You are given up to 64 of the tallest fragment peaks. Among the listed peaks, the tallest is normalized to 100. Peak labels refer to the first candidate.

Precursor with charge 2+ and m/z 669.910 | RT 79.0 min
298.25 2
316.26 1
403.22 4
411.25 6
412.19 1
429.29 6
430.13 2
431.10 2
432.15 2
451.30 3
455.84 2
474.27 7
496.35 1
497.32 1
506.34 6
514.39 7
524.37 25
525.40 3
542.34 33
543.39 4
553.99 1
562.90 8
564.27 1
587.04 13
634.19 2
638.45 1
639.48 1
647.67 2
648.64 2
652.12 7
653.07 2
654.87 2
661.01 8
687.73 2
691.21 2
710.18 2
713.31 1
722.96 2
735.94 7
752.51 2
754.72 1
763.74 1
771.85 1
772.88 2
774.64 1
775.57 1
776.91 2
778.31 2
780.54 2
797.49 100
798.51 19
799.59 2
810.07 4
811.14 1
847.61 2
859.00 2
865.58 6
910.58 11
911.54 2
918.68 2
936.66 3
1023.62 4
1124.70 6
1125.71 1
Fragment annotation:
  403.22 y3
  474.27 y4
  797.49 y7
  910.58 y8
  1023.62 y9
  1124.70 y10
  562.90 y10 2+
  429.29 b4
  542.34 b5
  865.58 b8
  936.66 b9
  780.54 y7-NH3
  411.25 b4-H2O
  524.37 b5-H2O
  514.39 a5
  661.01 precursor-H2O 2+
  412.19 b4-H2O isotope
  430.13 b4 isotope
  525.40 b5-H2O isotope
  543.39 b5 isotope
  798.51 y7 isotope
  911.54 y8 isotope
  1125.71 y10 isotope
Best candidate: TLTLLPLLANNR - 99%
Modified residues: none | Molecular formula: C60H107N17O17 | Share of listed intensity explained: 73% | Backbone bonds with an ion: 6 of 11 | Protein's organism: Homo sapiens | Precursor neutral mass: 1337.805 Da

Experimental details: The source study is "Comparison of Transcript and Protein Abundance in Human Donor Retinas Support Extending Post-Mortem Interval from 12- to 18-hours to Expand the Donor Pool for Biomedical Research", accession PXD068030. The biological material was derived from Homo sapiens. Sample conditions: material: retina (macular punch inferior to fovea); mixed in multiplex: post-mortem interval 12 h and 18 h, 7 donors; fraction: high pH fraction 28% acetonitrile. Digested with trypsin. Which instrument and fragmentation? Orbitrap Eclipse and CID. Fragment m/z values are accurate only to about 0.5.